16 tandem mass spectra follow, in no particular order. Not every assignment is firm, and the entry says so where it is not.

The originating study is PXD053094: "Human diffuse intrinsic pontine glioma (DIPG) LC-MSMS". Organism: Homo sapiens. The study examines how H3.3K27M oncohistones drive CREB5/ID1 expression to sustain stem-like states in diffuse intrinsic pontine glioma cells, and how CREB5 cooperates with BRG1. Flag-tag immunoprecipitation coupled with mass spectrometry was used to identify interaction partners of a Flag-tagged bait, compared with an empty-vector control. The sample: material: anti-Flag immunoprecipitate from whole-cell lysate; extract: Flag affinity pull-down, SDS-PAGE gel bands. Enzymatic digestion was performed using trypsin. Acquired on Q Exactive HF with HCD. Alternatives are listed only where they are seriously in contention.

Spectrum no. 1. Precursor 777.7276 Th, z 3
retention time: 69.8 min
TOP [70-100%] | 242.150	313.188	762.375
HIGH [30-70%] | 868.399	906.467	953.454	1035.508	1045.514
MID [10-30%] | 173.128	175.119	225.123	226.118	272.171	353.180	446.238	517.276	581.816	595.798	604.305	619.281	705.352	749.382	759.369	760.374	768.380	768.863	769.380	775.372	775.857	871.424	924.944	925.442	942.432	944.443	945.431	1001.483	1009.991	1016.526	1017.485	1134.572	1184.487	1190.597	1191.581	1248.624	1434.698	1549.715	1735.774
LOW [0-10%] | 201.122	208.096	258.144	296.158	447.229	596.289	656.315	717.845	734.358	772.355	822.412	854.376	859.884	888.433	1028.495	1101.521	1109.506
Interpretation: unidentified

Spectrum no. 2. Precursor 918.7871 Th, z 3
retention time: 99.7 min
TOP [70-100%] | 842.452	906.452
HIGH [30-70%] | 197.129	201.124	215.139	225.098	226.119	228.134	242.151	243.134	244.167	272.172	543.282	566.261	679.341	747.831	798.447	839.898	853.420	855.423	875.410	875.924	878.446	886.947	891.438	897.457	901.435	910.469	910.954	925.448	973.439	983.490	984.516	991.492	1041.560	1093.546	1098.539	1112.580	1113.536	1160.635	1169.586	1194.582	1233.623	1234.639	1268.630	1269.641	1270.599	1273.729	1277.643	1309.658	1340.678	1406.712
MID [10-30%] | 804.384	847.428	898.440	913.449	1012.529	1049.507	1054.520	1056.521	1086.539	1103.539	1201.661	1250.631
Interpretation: VYMGHGGKPWVSDFSHPHYLAGRR (confidence 30%); HSQDLAFLSMLNDIAAVPATAM(+15.99)PFR with a sodium ion in place of a proton (+21.982 Da); the site is not settled (confidence 10%)
More than one peptide fits the precursor and some of the fragments.
Labelled peaks (top candidate):
  1113.536 b10
  1340.678 y11
  1194.582 b11-H2O

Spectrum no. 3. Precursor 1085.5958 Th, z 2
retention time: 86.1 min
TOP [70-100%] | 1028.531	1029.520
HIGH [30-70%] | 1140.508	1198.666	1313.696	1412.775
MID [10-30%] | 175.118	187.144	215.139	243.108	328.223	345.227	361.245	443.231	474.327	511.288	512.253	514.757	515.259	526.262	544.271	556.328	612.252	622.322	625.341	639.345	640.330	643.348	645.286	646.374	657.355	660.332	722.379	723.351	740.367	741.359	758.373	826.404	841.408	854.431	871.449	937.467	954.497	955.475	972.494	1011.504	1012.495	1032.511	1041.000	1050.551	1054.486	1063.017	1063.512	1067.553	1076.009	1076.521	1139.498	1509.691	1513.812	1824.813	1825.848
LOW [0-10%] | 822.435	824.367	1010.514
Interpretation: TILSNQTVDIPENVD(+57.02)ITLK (confidence 40%)
Labelled peaks:
  1313.696 y11
  1198.666 y10
  1412.775 y12
  215.139 b2
  1513.812 y13
  954.497 b9-H2O
  361.245 y3
  972.494 b9
  187.144 a2
  646.374 y5
  640.330 b6-NH3
  657.355 b6
  511.288 b5-H2O
  955.475 b9-NH3
  639.345 b6-H2O
  474.327 y4
  328.223 b3

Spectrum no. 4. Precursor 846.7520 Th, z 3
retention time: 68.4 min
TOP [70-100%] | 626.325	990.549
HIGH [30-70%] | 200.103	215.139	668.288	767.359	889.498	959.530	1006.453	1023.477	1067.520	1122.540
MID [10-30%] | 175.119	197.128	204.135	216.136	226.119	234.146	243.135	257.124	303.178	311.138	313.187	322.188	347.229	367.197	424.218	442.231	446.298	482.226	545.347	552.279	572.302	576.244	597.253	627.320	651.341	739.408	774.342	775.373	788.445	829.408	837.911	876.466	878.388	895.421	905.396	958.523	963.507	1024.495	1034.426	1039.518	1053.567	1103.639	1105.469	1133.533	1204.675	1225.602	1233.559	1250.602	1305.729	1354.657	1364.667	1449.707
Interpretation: SKADC(+71.04)PTMEAQTTLTTNDIVISK (confidence 70%)
Labelled peaks:
  990.549 y9
  889.498 y8
  215.139 y4-NH3++
  1103.639 y10
  1034.426 b9
  234.146 y2
  1105.469 b10
  1204.675 y11
  576.244 b5
  1305.729 y12
  446.298 y4
  347.229 y3
  905.396 b8
  788.445 y7
  774.342 b7
  442.231 int. NDIV
  216.136 b2

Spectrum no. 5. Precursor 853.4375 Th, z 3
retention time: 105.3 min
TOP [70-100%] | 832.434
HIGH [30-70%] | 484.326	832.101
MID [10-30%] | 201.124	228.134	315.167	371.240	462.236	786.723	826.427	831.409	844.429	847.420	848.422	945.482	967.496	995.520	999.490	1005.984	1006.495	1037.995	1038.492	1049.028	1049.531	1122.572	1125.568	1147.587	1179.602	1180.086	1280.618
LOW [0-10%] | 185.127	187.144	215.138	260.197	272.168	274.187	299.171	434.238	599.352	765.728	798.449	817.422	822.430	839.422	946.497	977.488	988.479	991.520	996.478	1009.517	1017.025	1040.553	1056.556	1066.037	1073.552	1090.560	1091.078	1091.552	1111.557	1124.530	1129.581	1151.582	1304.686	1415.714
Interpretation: SLNFVSTLLQITM(+15.99)SEQLDLPVR + a potassium ion in place of a proton (+37.956 Da) (site open) (confidence 40%)
Labelled peaks:
  832.434 p-CH4SO+++ isotope
  832.101 p-CH4SO+++
  484.326 y4
  201.124 b2
  315.167 b3
  371.240 y3
  1179.602 y20++
  1122.572 y19++
  462.236 b4
  434.238 a4
  274.187 y2
  599.352 y5

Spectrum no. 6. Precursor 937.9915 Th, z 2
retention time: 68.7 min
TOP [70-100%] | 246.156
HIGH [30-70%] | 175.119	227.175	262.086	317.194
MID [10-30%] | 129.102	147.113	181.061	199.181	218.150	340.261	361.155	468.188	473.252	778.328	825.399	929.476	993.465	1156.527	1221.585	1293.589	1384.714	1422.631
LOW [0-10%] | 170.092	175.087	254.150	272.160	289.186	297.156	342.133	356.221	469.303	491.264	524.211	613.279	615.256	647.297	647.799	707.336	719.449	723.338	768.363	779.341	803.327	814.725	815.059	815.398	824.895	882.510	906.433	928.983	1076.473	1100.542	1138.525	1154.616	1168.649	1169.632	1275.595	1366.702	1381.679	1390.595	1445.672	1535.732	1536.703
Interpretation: LIILEHYSQASEW(+15.99)AAK (confidence 90%)
Calculated monoisotopic mass: 1873.9574 Da; Matched intensity: 46%; Backbone bonds with an ion: 12 of 15; From protein: Glucosamine-6-phosphate deaminase 1 (GNPDA1, P46926); Protein positions: 3-18; Taxon: Homo sapiens; Order not shown by the fragments: Q9-A10, S11-E12
Labelled peaks:
  227.175 b2
  1156.527 y10
  993.465 y9
  1293.589 y11
  340.261 b3
  473.252 y4-H2O
  199.181 a2
  129.102 y1-H2O
  929.476 p-NH3++
  1384.714 b12
  1422.631 y12
  147.113 y1
  825.399 y14++ isotope
  218.150 y2
  719.449 b6
  882.510 b7
  491.264 y4
  707.336 y6
  928.983 p-H2O++
  647.799 y11++ isotope
  647.297 y11++
  272.160 y3-NH3
  1168.649 b10
  768.363 y13++
  824.895 y14++
  1366.702 b12-H2O
  289.186 y3
  356.221 int. ILE
  469.303 int. IILE
  906.433 y8
  1138.525 y10-H2O

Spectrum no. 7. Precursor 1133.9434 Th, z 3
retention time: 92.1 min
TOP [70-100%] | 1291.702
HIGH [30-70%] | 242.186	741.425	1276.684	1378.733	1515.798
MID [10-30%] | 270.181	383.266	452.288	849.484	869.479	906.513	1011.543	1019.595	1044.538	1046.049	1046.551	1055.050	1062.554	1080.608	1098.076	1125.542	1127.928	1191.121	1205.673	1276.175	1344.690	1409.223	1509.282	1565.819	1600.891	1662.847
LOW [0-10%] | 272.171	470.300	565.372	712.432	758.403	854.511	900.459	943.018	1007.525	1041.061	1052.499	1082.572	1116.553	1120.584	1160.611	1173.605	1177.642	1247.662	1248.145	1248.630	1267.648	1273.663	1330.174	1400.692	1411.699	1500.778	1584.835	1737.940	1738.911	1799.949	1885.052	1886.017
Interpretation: (+57.02)-VLLSLEHGLWAPNLHFHSPNPEIPALLDGR (confidence 60%)
Labelled peaks:
  1291.702 y12
  1276.684 y23++ isotope
  1378.733 y13
  741.425 y7
  242.186 a2
  1515.798 y14
  270.181 b2
  1344.690 y24++
  1276.175 y23++
  1062.554 y19++
  1080.608 y10
  1019.595 b9
  1205.673 b10
  383.266 b3
  1191.121 y21++
  1046.551 b18-NH3++
  1055.050 b18++
  452.288 b4-H2O
  1565.819 y28++
  849.484 b7
  1600.891 b14
  1127.928 p-H2O+++
  906.513 b8
  1662.847 y15
  1509.282 y27++
  1098.076 y20++
  1011.543 b17++
  1046.049 b18-H2O++
  869.479 b15++
  1409.223 y25++
  565.372 b5-H2O
  712.432 b6
  758.403 y14++
  1160.611 b20++
  470.300 b4
  1584.835 b28++
  1247.662 y22++
  1400.692 y25-NH3++
  854.511 y8
  1267.648 y23-NH3++
  1273.663 b22++
  900.459 y16++
  1500.778 y27-NH3++
  1737.940 b15
  943.018 b16++
  1330.174 b23++
  1177.642 y11-NH3
  1799.949 y16

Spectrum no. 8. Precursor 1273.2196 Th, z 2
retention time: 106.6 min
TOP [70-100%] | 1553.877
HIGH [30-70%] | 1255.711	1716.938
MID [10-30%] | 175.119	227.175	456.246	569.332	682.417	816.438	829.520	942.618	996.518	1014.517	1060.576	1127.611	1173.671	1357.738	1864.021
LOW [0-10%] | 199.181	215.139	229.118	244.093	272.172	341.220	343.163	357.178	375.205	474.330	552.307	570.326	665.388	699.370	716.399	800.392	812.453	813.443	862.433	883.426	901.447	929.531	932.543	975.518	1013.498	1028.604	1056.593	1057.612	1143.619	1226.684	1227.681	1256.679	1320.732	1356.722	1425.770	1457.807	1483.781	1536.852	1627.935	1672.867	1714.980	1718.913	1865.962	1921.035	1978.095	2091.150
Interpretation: IIVENLFYPVTLDVLH(+57.02)QIFSK (confidence 70%)
Labelled peaks:
  1553.877 y13
  1716.938 y14
  1864.021 y15
  816.438 y6
  569.332 b5
  227.175 b2
  682.417 b6
  1357.738 y11
  456.246 int. IVEN
  343.163 int. VEN
  357.178 int. ENL
  1143.619 y9
  199.181 a2
  552.307 b5-NH3
  1028.604 y8
  929.531 y7
  1536.852 y13-NH3
  1256.679 y10
  244.093 int. EN
  229.118 int. VE
  665.388 b6-NH3
  812.453 b7-NH3
  975.518 b8-NH3
  375.205 int. NLF
  215.139 int. TL
  2091.150 y17

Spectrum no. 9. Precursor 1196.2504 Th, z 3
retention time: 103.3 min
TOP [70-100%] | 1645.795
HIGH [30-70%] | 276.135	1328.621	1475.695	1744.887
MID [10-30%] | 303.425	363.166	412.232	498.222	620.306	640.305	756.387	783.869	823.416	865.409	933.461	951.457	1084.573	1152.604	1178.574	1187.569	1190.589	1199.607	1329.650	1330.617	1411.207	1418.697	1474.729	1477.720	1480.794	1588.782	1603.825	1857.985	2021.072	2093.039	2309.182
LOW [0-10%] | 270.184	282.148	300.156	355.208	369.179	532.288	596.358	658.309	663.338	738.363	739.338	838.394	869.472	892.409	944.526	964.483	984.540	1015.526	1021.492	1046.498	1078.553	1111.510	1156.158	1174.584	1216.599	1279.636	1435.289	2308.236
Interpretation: FQSSAVM(+15.99)ALQEASEAYLVGLFEDTNLC(+57.02)AIH(+57.02)AK (confidence 70%)
Labelled peaks:
  1645.795 y14
  1475.695 y12
  1744.887 y15
  1328.621 y11
  276.135 b2
  412.232 y3
  1588.782 y13
  1199.607 y10
  1857.985 y16
  1084.573 y9
  620.306 b6
  363.166 b3
  951.457 b9
  1190.589 p-NH3+++
  823.416 y14++
  756.387 y6
  933.461 b9-H2O
  738.363 y12++
  869.472 y7
  1015.526 b10-CH4SO
  596.358 y5
  270.184 int. LVG

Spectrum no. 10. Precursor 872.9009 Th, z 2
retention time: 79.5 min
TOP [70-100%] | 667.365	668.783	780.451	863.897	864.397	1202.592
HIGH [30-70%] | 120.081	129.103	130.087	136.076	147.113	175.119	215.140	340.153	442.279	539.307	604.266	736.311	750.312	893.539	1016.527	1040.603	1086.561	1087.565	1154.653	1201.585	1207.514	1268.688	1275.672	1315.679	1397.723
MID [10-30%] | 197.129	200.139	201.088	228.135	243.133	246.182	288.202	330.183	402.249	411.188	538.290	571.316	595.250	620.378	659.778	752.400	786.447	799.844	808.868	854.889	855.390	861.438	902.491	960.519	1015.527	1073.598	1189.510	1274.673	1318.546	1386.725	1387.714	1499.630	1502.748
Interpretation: not identified

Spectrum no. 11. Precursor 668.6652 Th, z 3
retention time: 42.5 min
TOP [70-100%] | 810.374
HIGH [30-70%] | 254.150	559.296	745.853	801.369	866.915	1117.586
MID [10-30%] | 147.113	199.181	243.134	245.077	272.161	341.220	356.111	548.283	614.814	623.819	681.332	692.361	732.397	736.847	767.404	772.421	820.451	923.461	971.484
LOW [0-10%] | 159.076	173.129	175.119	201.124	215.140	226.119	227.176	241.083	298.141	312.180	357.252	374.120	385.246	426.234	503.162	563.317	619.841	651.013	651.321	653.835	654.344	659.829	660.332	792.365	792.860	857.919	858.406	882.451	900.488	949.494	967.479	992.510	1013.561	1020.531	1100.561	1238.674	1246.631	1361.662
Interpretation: no reliable match

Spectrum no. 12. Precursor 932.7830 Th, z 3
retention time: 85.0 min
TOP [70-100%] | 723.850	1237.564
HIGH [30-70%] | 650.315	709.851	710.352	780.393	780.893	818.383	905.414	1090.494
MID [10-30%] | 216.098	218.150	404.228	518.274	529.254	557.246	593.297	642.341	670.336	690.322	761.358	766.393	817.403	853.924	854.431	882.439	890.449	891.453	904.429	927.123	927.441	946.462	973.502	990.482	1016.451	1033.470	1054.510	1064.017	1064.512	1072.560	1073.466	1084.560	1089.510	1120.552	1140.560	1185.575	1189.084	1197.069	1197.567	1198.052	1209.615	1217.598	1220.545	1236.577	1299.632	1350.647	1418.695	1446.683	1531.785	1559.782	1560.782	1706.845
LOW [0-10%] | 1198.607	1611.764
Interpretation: SGAFGHLFRPDNFIFGQSGAGN(+0.98)NWAK (confidence 90%); SGAFGHLFRPDNFIFGQSGAGNN(+0.98)WAK (confidence 10%)
These differ only in where the modification sits.
Calculated monoisotopic mass: 2795.3204 Da; Matched intensity: 79%; Backbone bonds with an ion: 20 of 25; From protein: Tubulin beta-3 chain (TUBB3, Q13509); Protein positions: 78-103; Taxon: Homo sapiens; Order not shown by the fragments: S1-A3, P10-D11, G21-N22, A25-K26
Labelled peaks (top candidate):
  723.850 b13++
  1237.564 y12
  1090.494 y11
  905.414 y9
  780.893 b14++ isotope
  818.383 y8
  780.393 b14++
  650.315 b12++
  1064.512 y19++ isotope
  557.246 b6
  1560.782 b14 isotope
  518.274 y4
  1197.567 b23++ isotope
  670.336 b7
  216.098 b3
  218.150 y2
  854.431 b15++ isotope
  1559.782 b14
  973.502 b9
  529.254 a6
  690.322 y6
  1217.598 y22++
  593.297 b11++
  1446.683 b13
  1120.552 y20++
  853.924 b15++
  990.482 y18++
  1064.017 y19++
  1185.575 b11
  1220.545 y12-NH3
  817.403 b8
  1299.632 b12
  1189.084 y21++
  642.341 a7
  1016.451 y10-NH3
  404.228 y3
  1531.785 a14
  946.462 b17++
  761.358 y7
  927.123 p-NH3+++
  1350.647 y13
  1033.470 y10
  1197.069 b23++
  1418.695 a13
  1073.466 y11-NH3
  882.439 b16++
  1706.845 b15
  1611.764 y15

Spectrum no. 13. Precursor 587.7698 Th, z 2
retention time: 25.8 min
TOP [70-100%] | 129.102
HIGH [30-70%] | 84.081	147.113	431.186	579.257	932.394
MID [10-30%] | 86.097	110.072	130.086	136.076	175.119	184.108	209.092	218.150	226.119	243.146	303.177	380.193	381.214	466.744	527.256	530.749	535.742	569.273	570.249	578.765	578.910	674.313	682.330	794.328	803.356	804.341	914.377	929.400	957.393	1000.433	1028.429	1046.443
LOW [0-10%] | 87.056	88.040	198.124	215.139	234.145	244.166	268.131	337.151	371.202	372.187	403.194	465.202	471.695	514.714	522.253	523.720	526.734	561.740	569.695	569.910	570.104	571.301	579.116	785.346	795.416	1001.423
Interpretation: NKEEAAEYAK with a sodium ion in place of a proton (+21.982 Da) (unlocalised) (confidence 90%)
From protein: Small ribosomal subunit protein eS6 (RPS6, P62753); Protein positions: 202-211; Taxon: Homo sapiens
Labelled peaks:
  129.102 y1-H2O
  932.394 y8
  147.113 y1
  579.257 p-NH3++
  84.081 K-NH3 immonium
  218.150 y2
  130.086 y1-NH3
  1028.429 b9
  578.765 p-H2O++
  794.328 b7
  226.119 b2-NH3
  803.356 y7
  530.749 y9++
  1000.433 a9
  136.076 Y immonium
  957.393 b8
  243.146 b2
  381.214 y3
  929.400 a8
  372.187 b3
  514.714 b9++
  785.346 y7-H2O
  87.056 a1

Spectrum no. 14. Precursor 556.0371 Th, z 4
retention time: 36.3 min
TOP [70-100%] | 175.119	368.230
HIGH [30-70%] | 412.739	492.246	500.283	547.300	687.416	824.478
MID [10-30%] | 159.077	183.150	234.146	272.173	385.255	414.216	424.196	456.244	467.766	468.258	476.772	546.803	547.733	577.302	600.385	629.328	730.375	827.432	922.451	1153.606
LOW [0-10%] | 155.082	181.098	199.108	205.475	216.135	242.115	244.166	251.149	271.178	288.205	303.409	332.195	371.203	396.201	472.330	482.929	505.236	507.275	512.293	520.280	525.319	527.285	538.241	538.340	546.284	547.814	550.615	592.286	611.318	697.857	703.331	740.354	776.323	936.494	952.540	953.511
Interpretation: KNQKPSQVN(+0.98)GAPGSPTEPAGQK (confidence 80%)
Labelled peaks:
  500.283 y5
  730.375 y7
  414.216 y8++
  577.302 b11++
  827.432 y8
  629.328 y6
  1153.606 b11
  611.318 y6-H2O
  332.195 y3
  371.203 b3
  697.857 b14++

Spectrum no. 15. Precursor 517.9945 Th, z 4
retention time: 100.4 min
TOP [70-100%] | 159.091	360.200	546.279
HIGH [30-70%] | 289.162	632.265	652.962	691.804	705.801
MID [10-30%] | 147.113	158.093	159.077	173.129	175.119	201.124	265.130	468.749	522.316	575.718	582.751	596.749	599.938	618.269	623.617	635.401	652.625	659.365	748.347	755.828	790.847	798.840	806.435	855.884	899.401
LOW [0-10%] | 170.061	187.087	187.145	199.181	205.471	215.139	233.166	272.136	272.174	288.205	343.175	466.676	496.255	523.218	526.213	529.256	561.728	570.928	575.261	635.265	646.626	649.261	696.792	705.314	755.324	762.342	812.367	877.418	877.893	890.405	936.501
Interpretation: LSASSLTMESFAFLWAGGR, carrying a calcium ion in place of two protons (+37.947 Da) at an undetermined site (confidence 90%)
From protein: Heterogeneous nuclear ribonucleoprotein U (HNRNPU, Q00839); Protein positions: 306-324; Taxon: Homo sapiens
Labelled peaks:
  360.200 y4
  546.279 y5
  159.091 W immonium
  289.162 y3
  175.119 y1
  659.365 y6
  173.129 a2
  755.828 y13++
  201.124 b2
  899.401 y16++
  265.130 y5-NH3++
  806.435 y7
  159.077 int. SA
  158.093 y1-NH3
  855.884 y15++
  696.792 y12-NH3++
  812.367 y14++
  272.136 y3-NH3
  215.139 int. LT
  890.405 y16-H2O++
  529.256 y5-NH3
  343.175 y4-NH3
  187.145 int. LT-CO

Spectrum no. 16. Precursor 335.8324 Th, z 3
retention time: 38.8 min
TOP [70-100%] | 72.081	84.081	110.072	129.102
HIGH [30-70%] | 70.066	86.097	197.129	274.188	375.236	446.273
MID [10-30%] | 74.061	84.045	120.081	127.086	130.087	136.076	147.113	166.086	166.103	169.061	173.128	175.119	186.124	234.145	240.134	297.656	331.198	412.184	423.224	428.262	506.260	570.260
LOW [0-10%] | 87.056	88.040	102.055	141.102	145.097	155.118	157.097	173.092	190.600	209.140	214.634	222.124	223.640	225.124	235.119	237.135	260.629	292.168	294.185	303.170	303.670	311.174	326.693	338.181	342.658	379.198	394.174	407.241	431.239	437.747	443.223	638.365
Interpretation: AD(-18.01)KDYHFK (confidence 60%); ADKD(-18.01)YHFK (confidence 5%)
These differ only in where the modification sits.
Labelled peaks (top candidate):
  129.102 y1-H2O
  110.072 H immonium
  84.081 K-NH3 immonium
  147.113 y1
  74.061 y1++
  136.076 Y immonium
  130.087 y1-NH3
  412.184 b4
  120.081 F immonium
  297.656 y4++
  169.061 b2
  431.239 y3
  294.185 y2
  88.040 D immonium
  394.174 b4-H2O